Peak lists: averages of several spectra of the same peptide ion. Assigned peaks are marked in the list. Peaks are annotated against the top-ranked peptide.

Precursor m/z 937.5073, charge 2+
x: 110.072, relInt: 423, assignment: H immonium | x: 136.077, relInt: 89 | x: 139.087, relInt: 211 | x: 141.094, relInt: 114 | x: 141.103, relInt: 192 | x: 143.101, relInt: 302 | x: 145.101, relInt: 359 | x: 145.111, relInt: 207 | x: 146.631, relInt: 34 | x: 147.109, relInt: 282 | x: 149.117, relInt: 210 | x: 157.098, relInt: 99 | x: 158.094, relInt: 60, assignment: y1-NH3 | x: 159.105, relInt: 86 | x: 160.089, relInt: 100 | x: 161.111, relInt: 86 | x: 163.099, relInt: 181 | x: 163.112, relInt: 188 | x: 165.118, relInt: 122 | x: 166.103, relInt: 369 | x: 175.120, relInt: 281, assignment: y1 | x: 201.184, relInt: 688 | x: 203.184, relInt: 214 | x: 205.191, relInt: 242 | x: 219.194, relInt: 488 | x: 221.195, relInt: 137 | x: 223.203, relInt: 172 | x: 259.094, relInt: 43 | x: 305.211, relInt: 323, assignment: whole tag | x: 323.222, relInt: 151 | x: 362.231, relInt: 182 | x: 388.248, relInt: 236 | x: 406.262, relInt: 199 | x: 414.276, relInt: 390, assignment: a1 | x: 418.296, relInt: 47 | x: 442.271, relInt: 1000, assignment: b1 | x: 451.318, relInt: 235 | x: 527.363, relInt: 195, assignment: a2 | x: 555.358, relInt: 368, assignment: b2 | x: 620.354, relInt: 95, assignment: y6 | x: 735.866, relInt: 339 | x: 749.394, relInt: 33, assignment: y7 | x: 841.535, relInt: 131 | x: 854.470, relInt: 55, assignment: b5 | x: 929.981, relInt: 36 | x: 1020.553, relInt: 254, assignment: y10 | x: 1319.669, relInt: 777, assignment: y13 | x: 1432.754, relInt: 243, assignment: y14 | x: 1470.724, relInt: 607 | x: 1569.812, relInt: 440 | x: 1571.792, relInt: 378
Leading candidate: [+304.2054]-HLPSDTGIEVAFAGR - very high
PTMs: an iTRAQ 8-plex tag on the N-terminus
Monoisotopic mass: 1873.0001 Da
Protein: Probable GTP-binding protein EngB (engB, P0A6P7)
Residues: 20-34
Taxon: Escherichia coli
Residues whose order the peaks leave open: P3-D5, T6-I8, V10-G14

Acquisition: The sample material stems from Escherichia coli. Fragmentation = HCD.